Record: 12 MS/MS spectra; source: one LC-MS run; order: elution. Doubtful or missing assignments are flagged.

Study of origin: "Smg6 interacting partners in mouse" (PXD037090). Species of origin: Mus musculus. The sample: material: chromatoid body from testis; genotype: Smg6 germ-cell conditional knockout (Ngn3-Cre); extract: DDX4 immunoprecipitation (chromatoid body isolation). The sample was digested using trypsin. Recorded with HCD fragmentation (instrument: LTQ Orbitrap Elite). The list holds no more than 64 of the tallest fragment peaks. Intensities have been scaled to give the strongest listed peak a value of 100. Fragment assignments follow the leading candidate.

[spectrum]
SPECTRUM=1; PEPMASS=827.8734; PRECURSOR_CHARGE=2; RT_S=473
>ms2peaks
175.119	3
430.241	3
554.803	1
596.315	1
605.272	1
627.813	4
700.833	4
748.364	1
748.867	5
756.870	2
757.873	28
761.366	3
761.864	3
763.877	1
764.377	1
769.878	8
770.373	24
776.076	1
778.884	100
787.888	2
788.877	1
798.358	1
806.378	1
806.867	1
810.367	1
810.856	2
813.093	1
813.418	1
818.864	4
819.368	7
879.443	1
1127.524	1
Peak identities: 175.119: y(1) +R; 430.241: y(4) +PAS; 605.272: b(5); 596.315: y(6)-98; 554.803: y(10)-98^2+; 1127.524: b(10)-98; 778.884: precursor-98^2+; 818.864: precursor-18^2+; 819.368: precursor-17^2+
Peptide: MTSERERAPS[+79.9663]PASR
Conf.: fairly high
Source protein: Serine/arginine repetitive matrix protein 2 (Srrm2, Q8BTI8); Observed mass: 1653.732 Da

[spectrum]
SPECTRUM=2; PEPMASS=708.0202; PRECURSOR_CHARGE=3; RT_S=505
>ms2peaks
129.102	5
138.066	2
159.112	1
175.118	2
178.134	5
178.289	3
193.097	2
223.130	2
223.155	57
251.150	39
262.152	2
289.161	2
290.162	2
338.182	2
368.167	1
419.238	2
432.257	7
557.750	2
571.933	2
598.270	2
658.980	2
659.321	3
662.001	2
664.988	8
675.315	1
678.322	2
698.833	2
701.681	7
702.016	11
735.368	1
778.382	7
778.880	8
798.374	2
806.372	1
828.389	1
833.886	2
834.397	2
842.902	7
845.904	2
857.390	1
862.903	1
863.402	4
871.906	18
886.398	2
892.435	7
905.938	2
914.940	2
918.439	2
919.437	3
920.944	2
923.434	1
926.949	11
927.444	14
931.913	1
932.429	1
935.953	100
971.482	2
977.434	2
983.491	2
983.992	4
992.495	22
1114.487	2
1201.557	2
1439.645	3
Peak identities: 432.257: y(3) +REK; 678.322: y(11)^2+; 778.382: y(13)^2+ +SL; 842.902: y(14)^2+ +E; 892.435: y(15)^2+ +V; 935.953: y(16)^2+ +S; 992.495: y(17)^2+ +I; 662.001: y(17)^3+; 251.150: b(2) +HI; 338.182: b(3) +S; 129.102: y(1)-18; 1201.557: y(10)-17; 834.397: y(14)-17^2+; 926.949: y(16)-18^2+; 927.444: y(16)-17^2+; 983.491: y(17)-18^2+; 419.238: b(4)-18; 735.368: b(13)-18^2+; 778.880: b(14)-18^2+; 914.940: b(16)-17^2+; 223.155: a(2); 701.681: precursor-18^3+; 702.016: precursor-17^3+; 983.992: y(17)-18^2+ 13C
Peptide: HISVESLHGNREQSDREK as its M+1 isotope
Conf.: fairly high
Source protein: RNA helicase (Ddx43, D3Z6P9); Observed mass: 2121.039 Da (M+1 peak)

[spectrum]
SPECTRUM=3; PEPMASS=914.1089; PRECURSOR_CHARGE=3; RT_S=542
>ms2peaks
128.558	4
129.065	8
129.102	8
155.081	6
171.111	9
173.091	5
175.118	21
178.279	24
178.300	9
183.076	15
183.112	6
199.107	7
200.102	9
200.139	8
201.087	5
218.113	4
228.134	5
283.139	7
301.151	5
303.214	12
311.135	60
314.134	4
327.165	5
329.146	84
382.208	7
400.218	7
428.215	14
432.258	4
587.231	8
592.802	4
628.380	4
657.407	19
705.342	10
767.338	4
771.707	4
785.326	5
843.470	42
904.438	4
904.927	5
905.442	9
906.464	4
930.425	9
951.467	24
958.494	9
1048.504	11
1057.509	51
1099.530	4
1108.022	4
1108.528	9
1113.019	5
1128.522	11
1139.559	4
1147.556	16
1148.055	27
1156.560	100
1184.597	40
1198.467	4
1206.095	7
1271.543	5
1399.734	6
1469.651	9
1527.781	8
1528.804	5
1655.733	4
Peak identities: 175.118: y(1) +R; 303.214: y(2) +K; 432.258: y(3) +E; 657.407: y(5) +PK; 843.470: y(7) +GE; 958.494: y(8) +N[+0.9840]; 1184.597: y(10) +PE; 592.802: y(10)^2+; 1399.734: y(12) +SK; 1527.781: y(13) +Q; 951.467: y(17)^2+; 1057.509: y(19)^2+ +PD; 1108.022: y(20)^2+ +T; 1156.560: y(21)^2+ +P; 1206.095: y(22)^2+ +V; 201.087: b(2) +EA; 329.146: b(3) +Q; 428.215: b(4) +V; 1048.504: y(19)-18^2+; 1099.530: y(20)-17^2+; 1147.556: y(21)-18^2+; 1148.055: y(21)-17^2+; 183.076: b(2)-18; 311.135: b(3)-18; 173.091: a(2); 301.151: a(3); 400.218: a(4); 171.111: int(PT-28); 199.107: int(PT); 200.102: int(AQ); 200.139: int(QV-28); 228.134: int(QV); 314.134: int(TPD); 587.231: int(PDTGTD); 1108.528: y(20)^2+ 13C
Peptide: EAQVPTPDTGTDQSKPEN[+0.9840]GEPKEKR as its M+1 isotope
Conf.: fairly high
Source protein: Scm polycomb group protein like 2 (Scml2, B1AVB3); Observed mass: 2739.305 Da (M+1 peak)

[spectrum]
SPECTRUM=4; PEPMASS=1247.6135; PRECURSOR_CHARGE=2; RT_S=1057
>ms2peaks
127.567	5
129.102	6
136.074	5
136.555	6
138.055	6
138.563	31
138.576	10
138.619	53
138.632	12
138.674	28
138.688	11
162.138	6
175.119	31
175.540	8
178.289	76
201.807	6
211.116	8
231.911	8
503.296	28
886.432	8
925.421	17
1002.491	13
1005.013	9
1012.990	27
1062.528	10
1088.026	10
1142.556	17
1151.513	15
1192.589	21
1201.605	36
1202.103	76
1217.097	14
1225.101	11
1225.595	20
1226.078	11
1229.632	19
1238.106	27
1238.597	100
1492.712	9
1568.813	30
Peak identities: 175.119: y(1) +R; 503.296: y(4) +QSL; 1229.632: y(10); 1568.813: y(13) +PEL; 925.421: b(7); 1151.513: b(9) +PE; 1238.106: precursor-18^2+; 1238.597: precursor-17^2+
Peptide: LPC[+57.0215]TC[+57.0215]HRPELVQPC[+57.0215]LEQSLR as its M+1 isotope
Conf.: fairly high
Source protein: Aldo-keto reductase family 1, member C-like (Akr1cl, Q3UXL1); Observed mass: 2493.212 Da (M+1 peak)

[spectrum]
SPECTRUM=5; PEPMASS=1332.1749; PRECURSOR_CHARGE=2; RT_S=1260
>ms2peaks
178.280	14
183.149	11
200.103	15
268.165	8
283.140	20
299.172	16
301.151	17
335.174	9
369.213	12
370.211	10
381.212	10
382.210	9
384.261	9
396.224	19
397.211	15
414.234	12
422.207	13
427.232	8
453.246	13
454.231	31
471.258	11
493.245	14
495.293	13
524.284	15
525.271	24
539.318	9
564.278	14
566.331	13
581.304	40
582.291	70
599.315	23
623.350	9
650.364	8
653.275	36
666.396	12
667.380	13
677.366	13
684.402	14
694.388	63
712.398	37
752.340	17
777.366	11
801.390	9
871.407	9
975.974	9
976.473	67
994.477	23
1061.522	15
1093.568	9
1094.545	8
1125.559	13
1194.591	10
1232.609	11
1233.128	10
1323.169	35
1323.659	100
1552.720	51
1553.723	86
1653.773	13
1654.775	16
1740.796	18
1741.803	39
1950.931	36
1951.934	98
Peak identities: 335.174: y(3) +GMK; 422.207: y(4) +S; 493.245: y(5) +A; 653.275: y(6) +C[+57.0215]; 752.340: y(7) +V; 994.477: y(9) +NK; 1194.591: y(11) +TV; 1552.720: y(14) +PC[+57.0215]T; 1653.773: y(15) +T; 1740.796: y(16) +S; 1950.931: y(18) +PI; 975.974: y(18)^2+; 200.103: b(2) +QA; 301.151: b(3) +T; 414.234: b(4) +L; 471.258: b(5) +G; 599.315: b(7) +AG; 712.398: b(8) +L; 976.473: y(9)-18; 283.140: b(3)-18; 396.224: b(4)-18; 397.211: b(4)-17; 453.246: b(5)-18; 454.231: b(5)-17; 524.284: b(6)-18; 525.271: b(6)-17; 581.304: b(7)-18; 582.291: b(7)-17; 694.388: b(8)-18; 684.402: a(8); 1323.169: precursor-17^2+; 268.165: int(GLP); 299.172: int(LGAG); 1323.659: precursor-17^2+ 13C; 1553.723: y(14) 13C; 1654.775: y(15) 13C; 1741.803: y(16) 13C; 1951.934: y(18) 13C
Peptide: QATLGAGLPISTPC[+57.0215]TTVNKVC[+57.0215]ASGMK as its M+1 isotope
Conf.: high
Source protein: Acetyl-CoA acetyltransferase, mitochondrial (Acat1, Q8QZT1); Observed mass: 2662.335 Da (M+1 peak)

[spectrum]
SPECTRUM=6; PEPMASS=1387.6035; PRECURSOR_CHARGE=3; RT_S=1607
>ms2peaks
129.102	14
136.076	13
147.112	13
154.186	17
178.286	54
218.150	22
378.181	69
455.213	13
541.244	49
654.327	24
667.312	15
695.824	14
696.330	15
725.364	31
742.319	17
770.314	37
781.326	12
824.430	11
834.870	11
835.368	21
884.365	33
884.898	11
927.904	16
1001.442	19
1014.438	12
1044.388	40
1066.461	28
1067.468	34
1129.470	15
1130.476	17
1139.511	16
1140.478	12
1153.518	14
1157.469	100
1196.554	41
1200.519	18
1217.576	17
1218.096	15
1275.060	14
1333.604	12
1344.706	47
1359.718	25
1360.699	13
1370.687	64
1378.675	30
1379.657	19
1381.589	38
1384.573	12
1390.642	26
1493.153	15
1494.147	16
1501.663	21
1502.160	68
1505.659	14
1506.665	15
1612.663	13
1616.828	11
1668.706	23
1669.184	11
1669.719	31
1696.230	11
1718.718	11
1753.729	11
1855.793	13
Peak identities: 147.112: y(1) +K; 218.150: y(2) +A; 378.181: y(3) +C[+57.0215]; 541.244: y(4) +Y; 654.327: y(5) +L; 725.364: y(6) +A; 824.430: y(7) +V; 1196.554: y(11); 1333.604: y(12) +H; 667.312: y(12)^2+; 1390.642: y(13) +G; 695.824: y(13)^2+; 1505.659: y(14) +D; 834.870: y(15)^2+ +Y; 1001.442: y(18)^2+ +FSV; 1501.663: y(27)^2+; 770.314: b(7); 884.365: b(8) +N; 1044.388: b(9) +C[+57.0215]; 1157.469: b(10) +I; 129.102: y(1)-18; 1493.153: y(27)-17^2+; 742.319: a(7); 1129.470: a(10); 455.213: int(PELD); 136.076: Y immonium; 696.330: y(13)^2+ 13C; 835.368: y(15)^2+ 13C; 1130.476: a(10) 13C; 1502.160: y(27)^2+ 13C; 1506.665: y(14) 13C
Peptide: VSMEDAHNC[+57.0215]IPELDNETAMFSVYDGHGGEEVALYC[+57.0215]AK as its M+2 isotope
Conf.: medium
Could also be: VSMEDAHNC[+57.0215]IPELDN[+0.9840]ETAMFSVYDGHGGEEVALYC[+57.0215]AK as its M+1 isotope - very low
Either deamidation, or the instrument picked a heavier isotope.
Source protein: Protein phosphatase 1G (Ppm1g, Q61074); Observed mass: 4159.789 Da (M+2 peak)

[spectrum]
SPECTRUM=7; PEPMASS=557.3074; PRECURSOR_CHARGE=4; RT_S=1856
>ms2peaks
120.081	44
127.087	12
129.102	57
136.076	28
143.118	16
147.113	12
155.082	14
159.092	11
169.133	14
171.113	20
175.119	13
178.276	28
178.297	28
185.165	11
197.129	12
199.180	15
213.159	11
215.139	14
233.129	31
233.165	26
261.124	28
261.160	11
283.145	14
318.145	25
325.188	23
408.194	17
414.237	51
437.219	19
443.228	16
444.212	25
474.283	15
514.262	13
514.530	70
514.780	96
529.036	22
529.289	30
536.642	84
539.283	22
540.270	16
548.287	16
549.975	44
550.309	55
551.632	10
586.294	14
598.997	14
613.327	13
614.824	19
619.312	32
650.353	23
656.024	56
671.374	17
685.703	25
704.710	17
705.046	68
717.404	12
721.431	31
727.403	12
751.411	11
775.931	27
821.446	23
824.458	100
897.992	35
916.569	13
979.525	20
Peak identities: 147.113: y(1) +K; 414.237: y(6)^2+; 727.403: y(11)^2+; 775.931: y(12)^2+ +P; 824.458: y(13)^2+ +P; 549.975: y(13)^3+; 897.992: y(14)^2+ +F; 598.997: y(14)^3+; 979.525: y(15)^2+ +Y; 685.703: y(16)^3+ +P; 514.530: y(16)^4+; 704.710: y(17)^3+ +G; 171.113: b(2) +IG; 129.102: y(1)-18; 143.118: a(2); 318.145: int(GPY); 408.194: int(PYF); 514.262: int(RLED); 120.081: F immonium; 136.076: Y immonium; 514.780: y(16)^4+ 13C; 550.309: y(13)^3+ 13C; 705.046: y(17)^3+ 13C
Peptide: IGPYFPPLRLEDLKEYFK as its M+1 isotope
Conf.: high
Source protein: Lipase maturation factor 1 (Lmf1, Q3U3R4); Observed mass: 2225.200 Da (M+1 peak)

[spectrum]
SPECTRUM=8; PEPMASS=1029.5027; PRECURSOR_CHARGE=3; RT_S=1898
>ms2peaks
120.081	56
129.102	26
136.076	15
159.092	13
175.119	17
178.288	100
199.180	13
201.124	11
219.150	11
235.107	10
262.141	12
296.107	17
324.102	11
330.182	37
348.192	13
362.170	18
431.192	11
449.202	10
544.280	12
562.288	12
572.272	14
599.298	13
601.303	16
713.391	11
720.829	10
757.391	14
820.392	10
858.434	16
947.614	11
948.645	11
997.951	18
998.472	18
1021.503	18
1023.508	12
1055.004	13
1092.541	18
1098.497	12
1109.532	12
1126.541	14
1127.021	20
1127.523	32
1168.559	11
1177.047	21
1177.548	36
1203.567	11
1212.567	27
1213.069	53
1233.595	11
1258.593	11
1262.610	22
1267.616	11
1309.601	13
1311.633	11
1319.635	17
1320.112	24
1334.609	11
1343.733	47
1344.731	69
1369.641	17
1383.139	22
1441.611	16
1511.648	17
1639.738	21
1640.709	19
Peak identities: 262.141: y(2) +DK; 572.272: y(4) +YF; 757.391: y(6) +GK; 858.434: y(7) +T; 1021.503: y(8) +Y; 1092.541: y(9) +A; 720.829: y(12)^2+ +C[+57.0215]GM; 1511.648: y(13) +A; 1639.738: y(15) +GA; 997.951: y(19)^2+; 1126.541: y(22)^2+ +GSL; 1177.047: y(23)^2+ +T; 1212.567: y(24)^2+ +A; 1319.635: y(26)^2+ +DV; 201.124: b(2) +LS; 348.192: b(3) +F; 562.288: b(5) +VD; 129.102: y(1)-18; 1262.610: y(11)-18; 1168.559: y(23)-17^2+; 1203.567: y(24)-18^2+; 330.182: b(3)-18; 544.280: b(5)-18; 362.170: int(FVD); 449.202: int(SFVD); 120.081: F immonium; 136.076: Y immonium; 1177.548: y(23)^2+ 13C; 1213.069: y(24)^2+ 13C
Peptide: LSFVDVATGSLGQGLGAAC[+57.0215]GMAYTGKYFDK as its M+2 isotope
Conf.: low
Could also be: LSFVDVATGSLGQ[+0.9840]GLGAAC[+57.0215]GMAYTGKYFDK as its M+1 isotope - low
Either deamidation, or the instrument picked a heavier isotope.
Source protein: Transketolase-like protein 2 (Tktl2, Q9D4D4); Observed mass: 3085.486 Da (M+2 peak)

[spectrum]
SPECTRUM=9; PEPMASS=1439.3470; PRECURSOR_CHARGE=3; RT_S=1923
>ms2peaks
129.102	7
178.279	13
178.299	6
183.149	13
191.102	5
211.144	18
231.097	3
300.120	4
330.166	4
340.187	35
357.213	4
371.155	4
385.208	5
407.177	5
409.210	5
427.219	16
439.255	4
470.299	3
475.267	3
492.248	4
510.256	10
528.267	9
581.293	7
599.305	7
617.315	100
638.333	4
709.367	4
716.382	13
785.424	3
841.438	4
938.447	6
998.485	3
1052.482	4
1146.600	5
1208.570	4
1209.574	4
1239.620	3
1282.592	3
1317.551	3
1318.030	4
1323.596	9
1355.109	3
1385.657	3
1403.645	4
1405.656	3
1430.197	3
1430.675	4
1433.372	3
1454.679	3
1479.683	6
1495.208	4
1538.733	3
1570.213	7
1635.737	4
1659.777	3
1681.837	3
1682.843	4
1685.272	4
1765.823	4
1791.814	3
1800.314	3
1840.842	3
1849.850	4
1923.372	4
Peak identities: 841.438: y(7); 1495.208: y(27)^2+; 1538.733: y(28)^2+ +S; 1659.777: y(30)^2+ +LE; 1765.823: y(32)^2+ +PD; 1923.372: y(35)^2+ +PMS; 357.213: b(3) +LKD; 470.299: b(4) +L; 785.424: b(7) +PMS; 1239.620: b(11); 129.102: y(1)-18; 938.447: y(8)-18; 1800.314: y(33)-18^2+; 340.187: b(3)-17; 1385.657: b(26)-17^2+; 1479.683: b(28)-17^2+; 1433.372: precursor-17^3+; 300.120: int(SPD); 330.166: int(LES); 385.208: int(Q[+0.9840]AAI); 427.219: int(LESP)
Peptide: LKDLPMSPDLESPSPQASC[+57.0215]Q[+0.9840]AAISDFSTDRIDFFSALEK as its M+1 isotope
Conf.: very low
Could also be: LKDLPMSPDLESPSPQ[+0.9840]ASC[+57.0215]QAAISDFSTDRIDFFSALEK as its M+1 isotope - very low
Observed mass: 4315.019 Da (M+1 peak)

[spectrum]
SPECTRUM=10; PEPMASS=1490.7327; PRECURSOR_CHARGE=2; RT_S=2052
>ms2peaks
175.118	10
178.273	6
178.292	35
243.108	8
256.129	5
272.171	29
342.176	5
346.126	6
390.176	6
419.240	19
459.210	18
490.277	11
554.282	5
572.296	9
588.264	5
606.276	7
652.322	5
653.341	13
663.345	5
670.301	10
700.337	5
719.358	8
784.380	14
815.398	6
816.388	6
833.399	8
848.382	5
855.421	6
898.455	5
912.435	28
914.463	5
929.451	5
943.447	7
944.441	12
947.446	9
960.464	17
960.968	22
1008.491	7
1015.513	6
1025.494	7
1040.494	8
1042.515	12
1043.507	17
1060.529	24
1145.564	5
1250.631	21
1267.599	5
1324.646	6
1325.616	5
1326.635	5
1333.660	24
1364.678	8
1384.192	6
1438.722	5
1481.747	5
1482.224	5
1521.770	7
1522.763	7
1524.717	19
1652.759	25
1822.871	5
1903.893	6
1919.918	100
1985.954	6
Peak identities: 175.118: y(1) +R; 272.171: y(2) +P; 419.240: y(3) +F; 490.277: y(4) +A; 653.341: y(5) +Y; 784.380: y(6) +M; 855.421: y(7) +A; 912.435: y(8) +G; 1040.494: y(9) +Q; 1250.631: y(11) +PL; 1364.678: y(12) +N; 1524.717: y(13) +C[+57.0215]; 1652.759: y(14) +Q; 1822.871: y(16) +GI; 1919.918: y(17) +P; 960.464: y(17)^2+; 459.210: b(4); 572.296: b(5) +L; 719.358: b(6) +F; 833.399: b(7) +N; 1060.529: b(9) +QV; 554.282: b(5)-18; 815.398: b(7)-18; 943.447: b(8)-18; 944.441: b(8)-17; 1042.515: b(9)-18; 1043.507: b(9)-17; 1438.722: b(13)-17; 243.108: int(NQ); 342.176: int(NQV); 346.126: int(TED); 390.176: int(FNQ); 670.301: int(PGIQC[+57.0215]N); 960.968: y(17)^2+ 13C
Peptide: LTEDLFNQVPGIQC[+57.0215]NPLQGAMYAFPR as its M+1 isotope
Conf.: high
Source protein: Alanine aminotransferase 2 (Gpt2, Q8BGT5); Observed mass: 2979.451 Da (M+1 peak)

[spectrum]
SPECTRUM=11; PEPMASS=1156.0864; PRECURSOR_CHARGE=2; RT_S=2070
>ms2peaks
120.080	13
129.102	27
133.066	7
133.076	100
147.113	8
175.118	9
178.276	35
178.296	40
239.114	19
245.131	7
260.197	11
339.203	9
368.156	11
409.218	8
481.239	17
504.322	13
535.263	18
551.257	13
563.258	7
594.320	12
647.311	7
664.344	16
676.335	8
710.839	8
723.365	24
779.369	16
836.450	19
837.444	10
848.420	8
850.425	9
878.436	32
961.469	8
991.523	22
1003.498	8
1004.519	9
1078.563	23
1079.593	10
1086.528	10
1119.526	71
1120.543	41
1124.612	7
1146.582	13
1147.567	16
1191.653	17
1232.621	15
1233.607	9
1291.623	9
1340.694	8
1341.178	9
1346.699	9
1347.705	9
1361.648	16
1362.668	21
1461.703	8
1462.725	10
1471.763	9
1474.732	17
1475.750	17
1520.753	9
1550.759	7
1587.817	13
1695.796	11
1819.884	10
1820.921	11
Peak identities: 175.118: y(1) +R; 535.263: y(4) +TC[+57.0215]V; 1119.526: y(9); 1361.648: y(11) +EI; 1474.732: y(12) +L; 1587.817: y(13) +I; 239.114: b(2) +HT; 368.156: b(3) +E; 481.239: b(4) +I; 594.320: b(5) +L; 723.365: b(6) +E; 836.450: b(7) +I; 1078.563: b(9) +LE; 1191.653: b(10) +I; 551.257: y(9)-18^2+; 850.425: y(14)-17^2+; 1146.582: precursor-18^2+; 339.203: int(IPQ)
Peptide: HTEILEILEIPQLMDTC[+57.0215]VR as its M+1 isotope
Conf.: fairly high
Source protein: Conserved oligomeric Golgi complex subunit 8 (Cog8, Q9JJA2); Observed mass: 2310.158 Da (M+1 peak)

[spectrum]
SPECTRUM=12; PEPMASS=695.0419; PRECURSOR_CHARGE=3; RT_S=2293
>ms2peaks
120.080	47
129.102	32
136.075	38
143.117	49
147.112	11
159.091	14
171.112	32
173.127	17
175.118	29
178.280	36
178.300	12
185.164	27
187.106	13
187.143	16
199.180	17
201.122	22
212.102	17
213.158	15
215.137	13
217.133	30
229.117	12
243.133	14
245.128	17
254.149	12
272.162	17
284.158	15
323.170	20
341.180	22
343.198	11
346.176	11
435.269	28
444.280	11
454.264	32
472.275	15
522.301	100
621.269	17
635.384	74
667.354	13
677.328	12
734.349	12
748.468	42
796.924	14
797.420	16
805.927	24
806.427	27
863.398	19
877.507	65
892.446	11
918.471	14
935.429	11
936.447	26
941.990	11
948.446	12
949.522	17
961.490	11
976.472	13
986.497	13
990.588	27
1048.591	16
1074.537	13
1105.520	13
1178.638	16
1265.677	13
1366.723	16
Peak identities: 175.118: y(1) +R; 435.269: y(3) +FL; 522.301: y(4) +S; 635.384: y(5) +L; 748.468: y(6) +L; 877.507: y(7) +E; 990.588: y(8) +I; 1178.638: y(10) +GM; 1265.677: y(11) +S; 1366.723: y(12) +T; 805.927: y(14)^2+ +PF; 171.112: b(2) +AV; 272.162: b(3) +T; 472.275: b(5) +SL; 961.490: b(10); 796.924: y(14)-18^2+; 797.420: y(14)-17^2+; 254.149: b(3)-18; 341.180: b(4)-18; 454.264: b(5)-18; 1074.537: b(11)-18; 143.117: a(2); 444.280: a(5); 173.127: int(VT-28); 201.122: int(VT); 215.137: int(IE-28); 217.133: int(PF-28); 243.133: int(IE); 245.128: int(PF); 346.176: int(PFT); 621.269: int(PFTSGM); 120.080: F immonium; 806.427: y(14)^2+ 13C
Peptide: AVTSLPFTSGMIELLSFLR as its M+1 isotope
Conf.: fairly high
Source protein: Pyridoxal phosphate phosphatase PHOSPHO2 (Phospho2, Q9D9M5); Observed mass: 2082.104 Da (M+1 peak)